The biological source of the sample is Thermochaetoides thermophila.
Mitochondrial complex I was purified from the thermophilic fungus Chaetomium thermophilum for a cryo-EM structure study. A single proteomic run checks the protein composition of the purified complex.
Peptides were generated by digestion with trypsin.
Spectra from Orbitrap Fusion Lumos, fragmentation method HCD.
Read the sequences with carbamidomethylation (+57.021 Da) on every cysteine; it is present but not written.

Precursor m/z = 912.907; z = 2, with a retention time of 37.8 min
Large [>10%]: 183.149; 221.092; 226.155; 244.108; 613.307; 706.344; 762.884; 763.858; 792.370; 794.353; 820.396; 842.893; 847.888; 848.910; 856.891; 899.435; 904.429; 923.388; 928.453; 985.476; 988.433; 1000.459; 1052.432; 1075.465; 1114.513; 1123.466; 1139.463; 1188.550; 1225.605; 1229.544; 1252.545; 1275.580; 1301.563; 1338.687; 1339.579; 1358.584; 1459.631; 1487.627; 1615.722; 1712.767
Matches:
- LGWESLSEEDSNM(+15.99)GVR | 0.90
Calculated monoisotopic mass: 1823.7996 Da
Matched intensity: 31%
Backbone bonds with an ion: 6 of 15
Protein match: Cytochrome oxidase c assembly-domain-containing protein (CTHT_0044980, G0S990)
Taxon: Chaetomium thermophilum
Neutral mass: 1823.799 Da
Matched peaks: y10 at 1139.463 | y10-CH4SO at 1075.465 | y12 at 1339.579 | b14-CH4SO at 1487.627 | y12-CH4SO at 1275.580 | y11-CH4SO at 1188.550 | y9 at 1052.432 | y9-CH4SO at 988.433 | y11 at 1252.545 | y8 at 923.388 | y7 at 794.353